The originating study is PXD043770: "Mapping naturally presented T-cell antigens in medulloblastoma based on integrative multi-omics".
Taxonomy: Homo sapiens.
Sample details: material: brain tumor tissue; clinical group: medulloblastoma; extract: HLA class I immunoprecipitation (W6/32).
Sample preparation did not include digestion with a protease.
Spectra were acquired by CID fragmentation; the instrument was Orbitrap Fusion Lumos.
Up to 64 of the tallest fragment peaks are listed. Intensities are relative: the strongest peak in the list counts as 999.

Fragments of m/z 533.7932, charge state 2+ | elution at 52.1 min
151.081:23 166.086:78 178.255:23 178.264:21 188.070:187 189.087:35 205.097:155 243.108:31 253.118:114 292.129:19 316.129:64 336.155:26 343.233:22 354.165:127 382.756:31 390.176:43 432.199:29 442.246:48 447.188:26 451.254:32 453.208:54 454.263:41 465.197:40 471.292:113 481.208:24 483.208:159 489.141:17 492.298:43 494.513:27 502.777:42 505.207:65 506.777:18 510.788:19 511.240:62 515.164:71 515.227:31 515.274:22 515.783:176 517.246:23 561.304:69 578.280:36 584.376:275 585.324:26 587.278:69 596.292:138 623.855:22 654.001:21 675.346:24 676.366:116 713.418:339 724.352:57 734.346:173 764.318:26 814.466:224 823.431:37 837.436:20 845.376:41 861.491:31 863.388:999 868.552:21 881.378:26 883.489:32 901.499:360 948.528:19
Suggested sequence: KTLQLETSF [99%]
Mods: none; Chemical formula: C48H79N11O16; Calculated monoisotopic mass: 1065.5706 Da; Error: +1.1 ppm; Cleavages seen: 7 of 8; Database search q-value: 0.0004; Protein match: Rapamycin-insensitive companion of mTOR (RICTOR, Q6R327); Residues: 1155-1163; Species: Homo sapiens; Order not shown by the fragments: K1-T2
Fragment matches: 166.086 y1 +F, 253.118 y2 +S, 354.165 y3 +T, 483.208 y4 +E, 596.292 y5 +L, 724.352 y6 +Q, 837.436 y7 +L, 343.233 b3 +KTL, 471.292 b4 +Q, 584.376 b5 +L, 713.418 b6 +E, 814.466 b7 +T, 901.499 b8 +S, 451.254 b8^2+, 336.155 y3-H2O, 465.197 y4-H2O, 578.280 y5-H2O, 454.263 b4-NH3, 883.489 b8-H2O, 442.246 b8-H2O^2+, 189.087 TS internal
Another precursor seems to contribute: VSREDFEW, 2+, precursor 534.24. Ions: 205.097 y1, 481.208 y3, 587.278 b5, 734.346 b6, 863.388 b7, 881.378 y6